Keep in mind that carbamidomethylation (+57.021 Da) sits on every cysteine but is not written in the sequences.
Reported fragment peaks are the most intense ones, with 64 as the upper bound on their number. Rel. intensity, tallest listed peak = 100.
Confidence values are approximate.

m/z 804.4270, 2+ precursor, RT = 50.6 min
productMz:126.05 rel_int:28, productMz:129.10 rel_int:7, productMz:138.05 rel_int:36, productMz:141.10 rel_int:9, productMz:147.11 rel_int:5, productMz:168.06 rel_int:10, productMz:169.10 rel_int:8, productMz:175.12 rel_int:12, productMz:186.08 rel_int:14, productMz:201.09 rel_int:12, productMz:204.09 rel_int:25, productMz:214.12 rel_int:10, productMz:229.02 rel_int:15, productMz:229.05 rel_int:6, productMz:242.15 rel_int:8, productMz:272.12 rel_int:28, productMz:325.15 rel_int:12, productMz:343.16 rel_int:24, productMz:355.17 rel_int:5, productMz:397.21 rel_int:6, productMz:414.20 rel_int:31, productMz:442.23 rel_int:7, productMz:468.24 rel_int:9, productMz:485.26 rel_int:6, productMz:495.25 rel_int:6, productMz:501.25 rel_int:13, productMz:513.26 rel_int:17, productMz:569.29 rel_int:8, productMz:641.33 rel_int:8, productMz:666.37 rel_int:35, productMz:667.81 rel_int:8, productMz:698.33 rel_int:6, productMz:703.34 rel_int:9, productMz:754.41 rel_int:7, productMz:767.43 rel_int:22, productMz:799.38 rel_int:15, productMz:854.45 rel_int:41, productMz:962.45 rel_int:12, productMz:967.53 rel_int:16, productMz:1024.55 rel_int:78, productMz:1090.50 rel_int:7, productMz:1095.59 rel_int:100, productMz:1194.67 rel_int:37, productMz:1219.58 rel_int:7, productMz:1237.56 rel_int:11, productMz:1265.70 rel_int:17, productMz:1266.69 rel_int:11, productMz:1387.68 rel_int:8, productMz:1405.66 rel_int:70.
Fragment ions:
175.12 → y(1) +R
666.37 → y(6)
767.43 → y(7) +T
854.45 → y(8) +S
967.53 → y(9) +L
1024.55 → y(10) +G
1095.59 → y(11) +A
1194.67 → y(12) +V
1265.70 → y(13) +A
201.09 → b(2) +AE
272.12 → b(3) +A
343.16 → b(4) +A
414.20 → b(5) +A
513.26 → b(6) +V
641.33 → b(8) +AG
754.41 → b(9) +L
325.15 → b(4)-H2O
495.25 → b(6)-H2O
214.12 → internal AAA
242.15 → internal AAV
Candidate: AEAAAVAGLSTPGSLHR
Match confidence: confident, 99%
Calculated monoisotopic mass: 1606.8427 Da
Precursor mass error: -2.0 ppm
Organism: Homo sapiens
Observed mass: 1606.839 Da

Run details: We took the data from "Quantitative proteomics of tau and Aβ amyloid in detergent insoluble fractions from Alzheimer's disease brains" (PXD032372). This one is from Homo sapiens. Recorded for this sample: material: frontal cortex; clinical group: Alzheimer's disease. The proteins had been digested by trypsin. The mass spectrometer used was Orbitrap Eclipse, with HCD as the fragmentation method.